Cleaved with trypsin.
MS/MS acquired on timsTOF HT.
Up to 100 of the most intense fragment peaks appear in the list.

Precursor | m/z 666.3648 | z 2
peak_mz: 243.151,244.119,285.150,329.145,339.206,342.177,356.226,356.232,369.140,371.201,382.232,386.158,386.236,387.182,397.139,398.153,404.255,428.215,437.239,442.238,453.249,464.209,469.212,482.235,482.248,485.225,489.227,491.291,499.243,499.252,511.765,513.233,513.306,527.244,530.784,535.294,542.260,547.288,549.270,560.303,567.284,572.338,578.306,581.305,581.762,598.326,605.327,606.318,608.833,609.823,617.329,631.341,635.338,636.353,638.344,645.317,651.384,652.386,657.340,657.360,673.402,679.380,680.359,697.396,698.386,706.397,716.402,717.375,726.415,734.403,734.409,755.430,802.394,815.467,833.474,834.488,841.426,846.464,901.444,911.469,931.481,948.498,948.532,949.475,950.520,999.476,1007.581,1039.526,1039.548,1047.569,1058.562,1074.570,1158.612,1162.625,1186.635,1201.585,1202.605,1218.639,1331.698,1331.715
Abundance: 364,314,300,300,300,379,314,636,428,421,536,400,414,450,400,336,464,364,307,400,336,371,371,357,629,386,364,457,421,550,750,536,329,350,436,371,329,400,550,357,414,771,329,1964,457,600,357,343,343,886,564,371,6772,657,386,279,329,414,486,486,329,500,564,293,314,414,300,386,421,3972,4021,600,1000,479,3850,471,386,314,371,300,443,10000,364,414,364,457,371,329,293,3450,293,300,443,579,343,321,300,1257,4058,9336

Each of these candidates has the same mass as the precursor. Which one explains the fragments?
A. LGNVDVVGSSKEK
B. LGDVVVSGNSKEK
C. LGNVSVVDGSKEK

A. Matching b and y ions: 15 for A, 7 for B and 8 for C.

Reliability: 99%
Ions assigned:
int NVD	329.145
y3-H2O	386.236
y3	404.255
int NVDV	428.215
y4	491.291
b5	499.252
y5-H2O	560.303
y5	578.306
y11²⁺	581.305
b6	598.326
y12²⁺	609.823
y6-H2O	617.329
y6	635.338
precursor-H2O²⁺	657.360
b7-H2O	679.380
b7-NH3	680.359
b7	697.396
y7-H2O	716.402
y7-NH3	717.375
y7	734.403
y8-H2O	815.467
y8	833.474
b9	841.426
y9-NH3	931.481
y9	948.498
b11-NH3	1039.548
y10	1047.569
y12-NH3	1201.585
y12	1218.639
precursor	1331.715